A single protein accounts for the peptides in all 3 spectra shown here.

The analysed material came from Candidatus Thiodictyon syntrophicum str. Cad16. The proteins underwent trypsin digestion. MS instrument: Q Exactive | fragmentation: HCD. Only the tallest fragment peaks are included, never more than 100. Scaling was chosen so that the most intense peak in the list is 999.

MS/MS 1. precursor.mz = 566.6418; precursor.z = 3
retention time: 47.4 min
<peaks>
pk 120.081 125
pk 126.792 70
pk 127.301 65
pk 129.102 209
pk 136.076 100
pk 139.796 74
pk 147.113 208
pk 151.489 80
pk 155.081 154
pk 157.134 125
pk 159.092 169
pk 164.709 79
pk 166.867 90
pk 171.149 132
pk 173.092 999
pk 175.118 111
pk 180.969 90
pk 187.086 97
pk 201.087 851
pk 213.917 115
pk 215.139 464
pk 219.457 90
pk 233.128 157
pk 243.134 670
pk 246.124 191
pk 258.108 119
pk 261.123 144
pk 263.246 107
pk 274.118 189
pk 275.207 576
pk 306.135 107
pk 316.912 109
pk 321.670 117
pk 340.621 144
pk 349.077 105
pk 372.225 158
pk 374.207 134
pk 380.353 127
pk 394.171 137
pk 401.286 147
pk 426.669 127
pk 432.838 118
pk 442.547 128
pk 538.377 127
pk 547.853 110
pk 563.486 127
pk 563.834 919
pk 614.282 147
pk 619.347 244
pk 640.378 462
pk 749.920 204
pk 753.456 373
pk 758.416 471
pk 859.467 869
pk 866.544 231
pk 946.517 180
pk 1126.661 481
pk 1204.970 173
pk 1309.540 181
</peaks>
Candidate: AELEEPYILLHDKK
Assignment confidence: confident, 99%
Labelled peaks:
- 129.102: y1-H2O
- 136.076: Y immonium
- 147.113: y1
- 173.092: a2
- 201.087: b2
- 215.139: int. EL-CO
- 233.128: int. PY-CO
- 243.134: int. EL
- 261.123: int. PY
- 275.207: y2
- 372.225: y3-H2O
- 374.207: int. PYI
- 563.834: y9 2+
- 619.347: y10-H2O 2+
- 640.378: y5
- 753.456: y6
- 866.544: y7
- 1126.661: y9

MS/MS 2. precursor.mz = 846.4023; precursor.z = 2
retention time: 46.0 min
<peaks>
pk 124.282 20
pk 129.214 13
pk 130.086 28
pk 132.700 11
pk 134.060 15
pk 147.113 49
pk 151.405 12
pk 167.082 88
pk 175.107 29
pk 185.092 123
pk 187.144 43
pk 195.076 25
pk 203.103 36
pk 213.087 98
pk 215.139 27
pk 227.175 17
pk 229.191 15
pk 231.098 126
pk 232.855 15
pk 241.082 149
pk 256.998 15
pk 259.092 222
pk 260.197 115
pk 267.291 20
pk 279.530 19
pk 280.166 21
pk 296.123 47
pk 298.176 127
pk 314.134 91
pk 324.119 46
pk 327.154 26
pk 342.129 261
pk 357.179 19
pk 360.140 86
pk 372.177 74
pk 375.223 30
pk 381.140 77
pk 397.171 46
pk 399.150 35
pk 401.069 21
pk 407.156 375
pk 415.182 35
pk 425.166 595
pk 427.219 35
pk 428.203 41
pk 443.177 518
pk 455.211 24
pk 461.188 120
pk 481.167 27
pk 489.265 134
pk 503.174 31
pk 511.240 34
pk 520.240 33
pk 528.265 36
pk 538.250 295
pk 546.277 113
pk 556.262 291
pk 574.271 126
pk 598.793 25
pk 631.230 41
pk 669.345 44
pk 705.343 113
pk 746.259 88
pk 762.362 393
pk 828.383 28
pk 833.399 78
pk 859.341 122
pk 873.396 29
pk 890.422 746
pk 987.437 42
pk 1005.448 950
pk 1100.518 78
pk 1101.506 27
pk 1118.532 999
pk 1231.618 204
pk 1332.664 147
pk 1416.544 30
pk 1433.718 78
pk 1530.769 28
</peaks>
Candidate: EETTIIDGAGSENDIK
Assignment confidence: confident, 99%
Labelled peaks:
- 130.086: y1-NH3
- 147.113: y1
- 175.107: int. TT-CO
- 185.092: int. TT-H2O
- 187.144: int. TI-CO
- 203.103: int. TT
- 215.139: int. TI
- 227.175: int. II
- 231.098: a2
- 241.082: b2-H2O
- 259.092: b2
- 260.197: y2
- 342.129: b3-H2O
- 357.179: int. IDGA
- 360.140: b3
- 375.223: y3
- 443.177: b4-H2O
- 461.188: b4
- 489.265: y4
- 546.277: a5
- 556.262: b5-H2O
- 574.271: b5
- 669.345: b6-H2O
- 705.343: y6
- 762.362: y7
- 833.399: y8
- 873.396: y9-NH3
- 890.422: y9
- 987.437: y10-H2O
- 1005.448: y10
- 1100.518: y11-H2O
- 1101.506: y11-NH3
- 1118.532: y11
- 1231.618: y12
- 1332.664: y13
- 1433.718: y14

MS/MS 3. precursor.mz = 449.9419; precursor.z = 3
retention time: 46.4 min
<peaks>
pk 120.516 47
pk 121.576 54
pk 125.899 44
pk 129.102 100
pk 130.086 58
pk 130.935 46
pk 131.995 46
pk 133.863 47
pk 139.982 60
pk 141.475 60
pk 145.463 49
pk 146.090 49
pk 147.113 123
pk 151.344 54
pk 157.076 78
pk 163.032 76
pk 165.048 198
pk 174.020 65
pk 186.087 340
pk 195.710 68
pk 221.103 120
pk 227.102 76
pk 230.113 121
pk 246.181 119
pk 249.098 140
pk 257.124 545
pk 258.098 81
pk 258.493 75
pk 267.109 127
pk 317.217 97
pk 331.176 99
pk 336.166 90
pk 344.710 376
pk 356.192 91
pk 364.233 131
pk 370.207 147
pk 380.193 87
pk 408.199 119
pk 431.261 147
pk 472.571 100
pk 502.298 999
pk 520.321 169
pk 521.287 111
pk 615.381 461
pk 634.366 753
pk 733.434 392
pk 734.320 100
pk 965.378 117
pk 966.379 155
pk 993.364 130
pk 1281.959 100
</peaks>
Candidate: ILHGVNVLANAVK
Assignment confidence: confident, 99%
Labelled peaks:
- 129.102: y1-H2O
- 130.086: y1-NH3
- 147.113: y1
- 186.087: int. AN
- 246.181: y2
- 257.124: int. ANA
- 317.217: y3
- 356.192: int. ANAV
- 364.233: b3
- 370.207: int. GVNV
- 408.199: int. HGVN
- 431.261: y4
- 502.298: y5
- 520.321: b5
- 615.381: y6
- 634.366: b6
- 733.434: b7

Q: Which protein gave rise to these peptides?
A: Chaperonin GroEL (groEL, A0A2K8UEQ2).

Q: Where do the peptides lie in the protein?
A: ILHGVNVLANAVK (16-28), AELEEPYILLHDKK (213-226), EETTIIDGAGSENDIK (328-343).

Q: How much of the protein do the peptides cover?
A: covered=43; length=553 residues; coverage=8%